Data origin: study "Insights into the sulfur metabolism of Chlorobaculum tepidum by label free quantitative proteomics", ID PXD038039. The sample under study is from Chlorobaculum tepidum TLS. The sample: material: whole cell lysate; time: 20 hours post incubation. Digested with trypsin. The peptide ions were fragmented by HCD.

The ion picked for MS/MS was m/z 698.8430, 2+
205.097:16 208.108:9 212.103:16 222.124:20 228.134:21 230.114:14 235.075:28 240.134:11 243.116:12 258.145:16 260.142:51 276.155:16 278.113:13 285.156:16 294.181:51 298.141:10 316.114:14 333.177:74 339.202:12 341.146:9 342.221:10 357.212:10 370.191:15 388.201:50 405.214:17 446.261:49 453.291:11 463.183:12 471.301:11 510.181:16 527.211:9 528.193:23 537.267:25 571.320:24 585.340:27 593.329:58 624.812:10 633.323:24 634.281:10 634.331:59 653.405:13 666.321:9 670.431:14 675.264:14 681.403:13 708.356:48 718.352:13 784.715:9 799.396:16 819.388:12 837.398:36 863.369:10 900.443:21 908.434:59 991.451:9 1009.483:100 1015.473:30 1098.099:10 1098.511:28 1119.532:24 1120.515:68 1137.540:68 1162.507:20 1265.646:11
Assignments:
y2 +EK: 276.155
y3 +G: 333.177
y4 +L: 446.261
y5 +F: 593.329
y6 +D: 708.356
y7 +E: 837.398
y8 +A: 908.434
y9 +T: 1009.483
y10 +Q: 1137.540
y11 +K: 1265.646
y11^2+: 633.323
b2 +MK: 260.142
b3 +Q: 388.201
y2-H2O: 258.145
y7-H2O: 819.388
y10-H2O: 1119.532
y10-NH3: 1120.515
y11-NH3^2+: 624.812
b2-NH3: 243.116
b3-H2O: 370.191
QT-H2O internal: 212.103
QT internal: 230.114
AED internal: 316.114
AEDF internal: 463.183
Ranking:
- MKQTAEDFLGEK (0.99)
Mods: none | Calculated monoisotopic mass: 1395.6704 Da | Matched intensity: 55% | Bonds covered: 10 of 11 | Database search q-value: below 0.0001 | Precursor neutral mass: 1395.671 Da | Order not shown by the fragments: E11-K12
Likely also present: SM[+15.9949]M[+15.9949]DTVYNEFK (2+), giving b2 235.075, y2 294.181, y4 537.267, y6 799.396, y7 900.443, y8 1015.473, y9 1162.507